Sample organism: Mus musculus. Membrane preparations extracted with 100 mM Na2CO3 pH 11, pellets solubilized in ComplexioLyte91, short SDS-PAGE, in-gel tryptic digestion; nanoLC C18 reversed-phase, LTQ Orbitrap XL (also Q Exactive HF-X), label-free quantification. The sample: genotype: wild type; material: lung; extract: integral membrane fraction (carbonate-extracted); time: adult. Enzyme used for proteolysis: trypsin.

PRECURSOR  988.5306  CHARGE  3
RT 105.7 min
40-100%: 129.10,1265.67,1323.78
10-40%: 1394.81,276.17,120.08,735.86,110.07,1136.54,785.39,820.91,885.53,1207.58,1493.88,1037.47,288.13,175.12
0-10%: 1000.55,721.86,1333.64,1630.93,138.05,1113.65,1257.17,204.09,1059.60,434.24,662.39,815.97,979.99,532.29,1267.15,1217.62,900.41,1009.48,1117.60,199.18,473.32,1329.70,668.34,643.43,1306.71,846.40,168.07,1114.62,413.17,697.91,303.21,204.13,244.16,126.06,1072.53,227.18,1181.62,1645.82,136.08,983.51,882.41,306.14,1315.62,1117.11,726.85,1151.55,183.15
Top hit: ASFKPAEDLC(+57.02)TLHVAPILDNQAVAVKR (prob. 99%)
PTMs: carbamidomethylation on C10
Elemental formula: C131H215N37O39S
Calculated monoisotopic mass: 2962.5699 Da
Precursor mass error: +0.0 ppm
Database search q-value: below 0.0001
Protein match: Podocalyxin (Podxl, Q9R0M4)
Protein's organism: Mus musculus
Residues the ladder does not order: A1-F3, P5-A6, L9-L12, P16-L18, N20-Q21, A22-V23, A24-V25
Assignments: 175.12 = y1, 303.21 = y2, 473.32 = y4, 643.43 = y6, 885.53 = y8, 1000.55 = y9, 1323.78 = y12, 662.39 = y12++, 1394.81 = y13, 697.91 = y13++, 1493.88 = y14, 1630.93 = y15, 815.97 = y15++, 1059.60 = y19++, 1117.11 = y20++, 1181.62 = y21++, 1265.67 = y23++, 306.14 = b3, 434.24 = b4, 846.40 = b8, 1333.64 = b12, 735.86 = b13++, 785.39 = b14++, 820.91 = b15++, 1257.17 = y23-NH3++, 288.13 = b3-H2O, 1315.62 = b12-H2O, 726.85 = b13-H2O++, 199.18 = int. IL-CO, 227.18 = int. IL, 276.17 = int. FK, 413.17 = int. PAED, 110.07 = immonium H, 120.08 = immonium F